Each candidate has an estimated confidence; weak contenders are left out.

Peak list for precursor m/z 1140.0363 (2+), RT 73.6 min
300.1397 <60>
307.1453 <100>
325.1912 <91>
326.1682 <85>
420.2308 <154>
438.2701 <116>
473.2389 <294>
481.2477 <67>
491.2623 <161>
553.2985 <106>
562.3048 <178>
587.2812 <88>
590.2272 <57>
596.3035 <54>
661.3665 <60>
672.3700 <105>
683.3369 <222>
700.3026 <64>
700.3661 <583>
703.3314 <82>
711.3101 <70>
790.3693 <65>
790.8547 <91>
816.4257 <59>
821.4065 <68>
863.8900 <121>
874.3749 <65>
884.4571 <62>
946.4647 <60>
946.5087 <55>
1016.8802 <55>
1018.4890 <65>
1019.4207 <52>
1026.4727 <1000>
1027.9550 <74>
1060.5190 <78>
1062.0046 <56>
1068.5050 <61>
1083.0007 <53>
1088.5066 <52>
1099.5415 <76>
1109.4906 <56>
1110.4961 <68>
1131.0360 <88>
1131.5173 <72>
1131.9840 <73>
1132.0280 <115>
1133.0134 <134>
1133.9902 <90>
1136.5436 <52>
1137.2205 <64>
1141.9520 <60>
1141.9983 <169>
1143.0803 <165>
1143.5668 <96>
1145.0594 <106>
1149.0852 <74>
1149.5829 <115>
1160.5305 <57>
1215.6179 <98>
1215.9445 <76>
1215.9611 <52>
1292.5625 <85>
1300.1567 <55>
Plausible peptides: {"NLPIDFPSSQAC(cam)QC(cam)VAALC(cam)K": "99%"}
Calculated monoisotopic mass: 2278.0544 Da
Intensity explained: 57%
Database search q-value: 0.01
Stretches of unproven order: P7-S8, S9-Q10, C12-Q13, C19-K20
Assignments: 307.15: y2; 420.23: y3; 491.26: y4; 562.30: y5; 661.37: y6; 821.41: y7; 1109.49: y9; 790.37: y14++; 863.89: y15++; 1026.47: y18++; 1083.00: y19++; 325.19: b3; 438.27: b4; 553.30: b5; 700.37: b6; 884.46: b8; 1099.54: b10; 683.34: b6-NH3; 672.37: a6; 1131.04: parent-H2O++; 1131.52: parent-NH3++; 473.24: int(PIDF); 1110.50: y9 isotope; 1132.03: parent-NH3++ isotope

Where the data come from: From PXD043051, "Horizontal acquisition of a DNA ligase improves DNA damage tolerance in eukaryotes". The sample originates from Adineta vaga. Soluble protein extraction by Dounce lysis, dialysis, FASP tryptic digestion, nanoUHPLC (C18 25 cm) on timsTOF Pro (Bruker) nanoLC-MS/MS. Sample conditions: material: whole animal soluble protein extract. Proteolysis was carried out with trypsin. Note that the instrument was timsTOF Pro.